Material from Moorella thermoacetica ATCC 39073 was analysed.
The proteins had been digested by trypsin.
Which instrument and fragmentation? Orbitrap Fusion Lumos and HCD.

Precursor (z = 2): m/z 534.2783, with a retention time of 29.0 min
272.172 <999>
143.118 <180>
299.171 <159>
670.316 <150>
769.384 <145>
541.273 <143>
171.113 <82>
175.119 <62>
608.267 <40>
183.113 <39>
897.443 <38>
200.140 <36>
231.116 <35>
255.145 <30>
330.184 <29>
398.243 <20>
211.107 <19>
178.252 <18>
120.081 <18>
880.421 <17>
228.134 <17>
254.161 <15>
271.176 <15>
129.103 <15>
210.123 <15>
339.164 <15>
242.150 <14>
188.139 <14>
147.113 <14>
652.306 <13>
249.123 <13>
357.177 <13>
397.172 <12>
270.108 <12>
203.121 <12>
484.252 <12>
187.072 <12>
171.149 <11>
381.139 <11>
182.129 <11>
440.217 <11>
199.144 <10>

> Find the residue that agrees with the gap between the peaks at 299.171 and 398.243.
Gap: 99.072 | Match: valine (V) | Residue mass: 99.068

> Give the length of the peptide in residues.
Residue count: 10.

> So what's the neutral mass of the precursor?
The expression (m/z − 1.00728) × 2 evaluates to 1066.542 Da.

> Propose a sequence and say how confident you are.
GLQVEGPDPR (prob. 0.99)

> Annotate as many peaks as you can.
  175.12 y1
  272.17 y2
  484.25 y4
  541.27 y5
  670.32 y6
  769.38 y7
  897.44 y8
  171.11 b2
  299.17 b3
  398.24 b4
  254.16 y2-H2O
  255.15 y2-NH3
  652.31 y6-H2O
  880.42 y8-NH3
  440.22 y8-H2O²⁺
  143.12 a2
  271.18 a3
  187.07 EG internal
  200.14 QV-CO internal
  228.13 QV internal
  242.15 LQ internal
  270.11 GPD internal
  339.16 QVE-H2O internal
  357.18 QVE internal

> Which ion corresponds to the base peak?
It is y2 at m/z 272.172: the last 2 residues (PR), charge 1+.

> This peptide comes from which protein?
Methyl-accepting chemotaxis sensory transducer (Moth_0740, Q2RKI1), residues 10 to 19.